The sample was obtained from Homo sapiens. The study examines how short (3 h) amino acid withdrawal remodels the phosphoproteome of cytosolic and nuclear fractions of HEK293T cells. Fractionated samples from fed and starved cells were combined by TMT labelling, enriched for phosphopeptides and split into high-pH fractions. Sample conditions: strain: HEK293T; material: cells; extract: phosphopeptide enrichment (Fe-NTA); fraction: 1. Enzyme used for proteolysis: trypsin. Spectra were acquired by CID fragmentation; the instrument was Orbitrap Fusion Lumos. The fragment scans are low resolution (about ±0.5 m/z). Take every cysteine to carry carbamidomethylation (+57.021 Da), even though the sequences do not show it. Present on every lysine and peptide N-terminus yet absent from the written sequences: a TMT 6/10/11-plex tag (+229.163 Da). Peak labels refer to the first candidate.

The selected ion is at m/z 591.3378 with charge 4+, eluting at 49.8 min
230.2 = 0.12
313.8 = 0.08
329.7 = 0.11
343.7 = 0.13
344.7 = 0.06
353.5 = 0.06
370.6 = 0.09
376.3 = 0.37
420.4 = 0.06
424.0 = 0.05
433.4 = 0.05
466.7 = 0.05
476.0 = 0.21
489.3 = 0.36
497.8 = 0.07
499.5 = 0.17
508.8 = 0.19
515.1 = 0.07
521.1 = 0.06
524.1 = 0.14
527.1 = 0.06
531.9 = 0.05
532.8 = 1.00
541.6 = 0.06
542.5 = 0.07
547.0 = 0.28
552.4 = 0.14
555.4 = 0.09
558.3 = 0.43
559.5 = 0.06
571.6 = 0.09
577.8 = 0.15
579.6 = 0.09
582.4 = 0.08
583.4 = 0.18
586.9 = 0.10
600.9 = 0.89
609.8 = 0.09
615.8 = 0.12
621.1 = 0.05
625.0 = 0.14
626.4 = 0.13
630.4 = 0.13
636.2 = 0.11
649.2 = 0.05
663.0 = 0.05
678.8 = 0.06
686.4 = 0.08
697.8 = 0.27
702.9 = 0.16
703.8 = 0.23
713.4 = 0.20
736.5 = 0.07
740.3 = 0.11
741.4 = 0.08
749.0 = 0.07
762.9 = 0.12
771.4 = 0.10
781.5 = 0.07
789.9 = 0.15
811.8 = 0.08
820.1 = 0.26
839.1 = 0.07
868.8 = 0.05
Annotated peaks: y3^2+ (313.8), b2^2+ (343.7), y1 (376.3), y5^2+ (420.4), y2 (489.3), b6^2+ (497.8), y7^2+ (532.8), prec-H2O^4+ (586.9), b8-H3PO4^2+ (600.9), y3 (626.4), b2 (686.4), y10^2+ or b10-H3PO4^2+ (713.4), y4 (740.3), b12-H3PO4^2+ (820.1), y13^2+ (839.1)
Candidates:
#1 VKPPGGHS(+79.97)PQVNHLK (prob. 0.99)
Mods: phosphorylation on S8; Monoisotopic mass: 2361.3291 Da; Protein match: Zinc finger protein 592 (ZNF592, Q92610); Protein's organism: Homo sapiens; Precursor neutral mass: 2361.322 Da; Residues whose order the peaks leave open: V1-K2, P3-G6, H7-S8, P9-Q10